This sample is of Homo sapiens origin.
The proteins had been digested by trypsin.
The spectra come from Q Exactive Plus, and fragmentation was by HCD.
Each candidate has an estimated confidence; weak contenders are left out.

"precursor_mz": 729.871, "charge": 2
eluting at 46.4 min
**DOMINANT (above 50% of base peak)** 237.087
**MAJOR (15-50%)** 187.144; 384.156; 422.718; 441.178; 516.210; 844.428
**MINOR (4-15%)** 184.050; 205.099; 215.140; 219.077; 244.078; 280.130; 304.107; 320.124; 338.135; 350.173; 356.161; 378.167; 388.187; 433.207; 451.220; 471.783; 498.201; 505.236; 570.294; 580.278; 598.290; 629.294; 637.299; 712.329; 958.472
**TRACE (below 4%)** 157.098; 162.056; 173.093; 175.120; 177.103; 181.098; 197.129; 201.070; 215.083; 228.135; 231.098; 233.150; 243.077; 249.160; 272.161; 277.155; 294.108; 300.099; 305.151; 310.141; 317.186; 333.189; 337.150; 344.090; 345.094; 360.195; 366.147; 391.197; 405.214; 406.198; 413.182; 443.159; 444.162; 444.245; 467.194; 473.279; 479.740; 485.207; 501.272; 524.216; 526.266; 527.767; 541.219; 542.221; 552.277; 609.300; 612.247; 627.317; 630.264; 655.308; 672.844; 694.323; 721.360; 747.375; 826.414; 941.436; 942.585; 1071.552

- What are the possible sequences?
  [-17.0265]-QLYLNPK[+114.0429]GDSAR
Reliability: 0.99
Not ruled out: nothing close

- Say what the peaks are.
  175.12 y1, 333.19 y3, 505.24 y5, 747.38 y6, 844.43 y7, 422.72 y7 2+, 958.47 y8, 479.74 y8 2+, 1071.55 y9, 388.19 b3, 501.27 b4, 826.41 y7-H2O, 527.77 y9-NH3 2+, 609.30 y10-NH3 2+, 598.29 b5-NH3, 197.13 a2, 360.20 a3, 473.28 a4, 721.36 precursor-NH3 2+

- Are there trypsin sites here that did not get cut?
  It has none.

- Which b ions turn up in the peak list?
  b3 and b4.

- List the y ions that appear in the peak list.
  y1, y3, y5, y6, y7, y8 and y9.